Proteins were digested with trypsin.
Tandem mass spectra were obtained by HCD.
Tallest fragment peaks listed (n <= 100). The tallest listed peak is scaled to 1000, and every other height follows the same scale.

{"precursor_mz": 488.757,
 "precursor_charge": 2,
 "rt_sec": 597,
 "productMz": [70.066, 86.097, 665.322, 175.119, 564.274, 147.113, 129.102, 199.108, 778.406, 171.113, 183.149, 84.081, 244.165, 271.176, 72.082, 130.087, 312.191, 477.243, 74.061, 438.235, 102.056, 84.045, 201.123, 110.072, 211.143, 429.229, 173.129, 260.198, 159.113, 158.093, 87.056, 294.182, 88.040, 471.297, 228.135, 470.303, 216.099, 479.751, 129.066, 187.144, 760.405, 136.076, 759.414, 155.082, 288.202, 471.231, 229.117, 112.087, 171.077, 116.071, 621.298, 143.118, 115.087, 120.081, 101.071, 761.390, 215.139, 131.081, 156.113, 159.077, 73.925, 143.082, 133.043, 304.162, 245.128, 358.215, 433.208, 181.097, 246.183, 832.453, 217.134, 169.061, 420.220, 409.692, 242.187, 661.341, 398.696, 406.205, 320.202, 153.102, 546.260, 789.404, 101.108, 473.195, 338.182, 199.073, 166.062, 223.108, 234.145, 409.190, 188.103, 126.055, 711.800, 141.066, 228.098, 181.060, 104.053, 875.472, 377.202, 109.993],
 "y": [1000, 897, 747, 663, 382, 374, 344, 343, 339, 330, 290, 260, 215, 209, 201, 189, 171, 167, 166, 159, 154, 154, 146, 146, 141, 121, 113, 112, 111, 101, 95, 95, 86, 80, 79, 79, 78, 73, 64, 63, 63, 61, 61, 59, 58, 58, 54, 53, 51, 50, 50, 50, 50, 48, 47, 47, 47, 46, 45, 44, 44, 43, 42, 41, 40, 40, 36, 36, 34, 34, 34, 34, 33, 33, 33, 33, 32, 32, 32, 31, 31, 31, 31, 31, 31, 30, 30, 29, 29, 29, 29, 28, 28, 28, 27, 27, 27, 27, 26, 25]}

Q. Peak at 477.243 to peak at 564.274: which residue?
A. Gap 87.031: serine (S), residue mass 87.032.

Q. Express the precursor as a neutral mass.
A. Applying (m/z − 1.00728) × 2 yields 975.499 Da.

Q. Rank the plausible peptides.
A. TPLTSGSSAR (secure, 99%)

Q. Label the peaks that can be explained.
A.
70.066	imm. P
74.061	a1
86.097	imm. L/I
112.087	imm. R-NH3
131.081	int. SA-CO
141.066	int. SA-H2O
158.093	y1-NH3
159.077	int. SA
171.113	a2
175.119	y1
181.097	b2-H2O
183.149	int. PL-CO
187.144	int. LT-CO
199.108	b2
211.143	int. PL
215.139	int. LT
294.182	b3-H2O
312.191	b3
420.220	y4
429.229	y9-H2O++
438.235	y9++
477.243	y5
479.751	prec-H2O++
546.260	y6-H2O
564.274	y6
665.322	y7
778.406	y8

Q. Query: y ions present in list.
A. y1, y4, y5, y6, y7, y8 and y9.

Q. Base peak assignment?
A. m/z 70.066 is identified as imm. P, representing the immonium ion of proline.

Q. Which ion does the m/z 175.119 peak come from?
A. m/z 175.119 = y1; the last residue (R), charge 1+.

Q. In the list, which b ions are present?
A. b2 and b3.